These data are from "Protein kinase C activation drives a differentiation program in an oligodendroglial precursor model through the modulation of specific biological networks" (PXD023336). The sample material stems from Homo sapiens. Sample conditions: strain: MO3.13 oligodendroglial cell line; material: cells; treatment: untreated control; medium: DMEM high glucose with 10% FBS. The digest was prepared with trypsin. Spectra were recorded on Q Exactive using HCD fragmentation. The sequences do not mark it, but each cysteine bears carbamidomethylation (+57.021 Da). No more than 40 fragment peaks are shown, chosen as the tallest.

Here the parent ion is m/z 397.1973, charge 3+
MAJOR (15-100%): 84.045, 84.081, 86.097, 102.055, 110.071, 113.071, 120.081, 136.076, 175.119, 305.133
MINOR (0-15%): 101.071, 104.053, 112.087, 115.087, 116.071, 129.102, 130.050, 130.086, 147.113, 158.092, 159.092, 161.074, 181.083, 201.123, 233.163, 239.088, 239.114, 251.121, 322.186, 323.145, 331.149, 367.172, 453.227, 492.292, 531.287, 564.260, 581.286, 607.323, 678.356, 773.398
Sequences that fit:
#1 HTQLEQMFR | very strong
Formula: C51H80N16O15S
Theoretical neutral mass: 1188.5710 Da
Explained intensity: 63%
Bonds covered: 6 of 8
Protein match: Ribosome maturation protein SBDS (SBDS, Q9Y3A5)
Position in protein: 101-109
Observed mass: 1188.570 Da
What each peak is:
175.119 → y1
322.186 → y2
453.227 → y3
581.286 → y4
239.114 → b2
367.172 → b3
158.092 → y1-NH3
564.260 → y4-NH3
84.045 → immonium E-H2O
86.097 → immonium L/I
101.071 → immonium Q
102.055 → immonium E
104.053 → immonium M
110.071 → immonium H
112.087 → immonium R-NH3
120.081 → immonium F